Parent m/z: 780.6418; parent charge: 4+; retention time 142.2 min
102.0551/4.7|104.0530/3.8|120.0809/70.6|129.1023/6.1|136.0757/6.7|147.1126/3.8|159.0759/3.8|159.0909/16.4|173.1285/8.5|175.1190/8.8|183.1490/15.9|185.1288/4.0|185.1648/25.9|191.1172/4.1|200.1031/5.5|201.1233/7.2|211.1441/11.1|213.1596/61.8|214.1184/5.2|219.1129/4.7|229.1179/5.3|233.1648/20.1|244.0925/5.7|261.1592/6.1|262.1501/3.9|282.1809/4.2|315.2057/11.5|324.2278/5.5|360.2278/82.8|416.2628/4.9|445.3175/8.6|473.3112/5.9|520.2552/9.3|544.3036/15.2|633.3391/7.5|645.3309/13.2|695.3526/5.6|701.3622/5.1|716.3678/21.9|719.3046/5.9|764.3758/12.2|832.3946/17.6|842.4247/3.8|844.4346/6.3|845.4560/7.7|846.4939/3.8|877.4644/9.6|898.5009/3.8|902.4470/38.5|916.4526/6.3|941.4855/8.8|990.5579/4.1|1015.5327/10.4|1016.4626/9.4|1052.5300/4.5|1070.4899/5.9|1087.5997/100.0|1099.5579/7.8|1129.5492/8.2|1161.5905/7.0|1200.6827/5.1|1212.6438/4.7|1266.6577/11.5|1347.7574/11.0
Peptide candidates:
1. VNTLNKEVQSEFIEVMNEIWANDQIR: high
Modifications: none
Molecular formula: C136H215N37O45S
Monoisotopic mass: 3118.5393 Da
Bond coverage: 9 of 25
From protein: Trifunctional enzyme subunit alpha, mitochondrial (Hadha, Q8BMS1)
Protein positions: 61-86
Taxon: Mus musculus
Precursor neutral mass: 3118.538 Da
Explained peaks:
m/z 175.1190: y(1)
m/z 416.2628: y(3)
m/z 645.3309: y(5)
m/z 716.3678: y(6)
m/z 902.4470: y(7)
m/z 1015.5327: y(8)
m/z 214.1184: b(2)
m/z 898.5009: b(8)
m/z 695.3526: b(12)^2+
m/z 102.0551: immonium E
m/z 104.0530: immonium M
m/z 120.0809: immonium F
m/z 159.0909: immonium W

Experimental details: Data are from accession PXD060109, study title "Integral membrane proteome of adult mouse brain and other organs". The sample originates from Mus musculus. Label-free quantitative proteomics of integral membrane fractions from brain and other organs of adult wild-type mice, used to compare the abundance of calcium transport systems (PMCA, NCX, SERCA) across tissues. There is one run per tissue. Experimental condition: genotype: wild type; material: heart; extract: integral membrane fraction (carbonate-extracted); time: adult. Proteolysis: trypsin.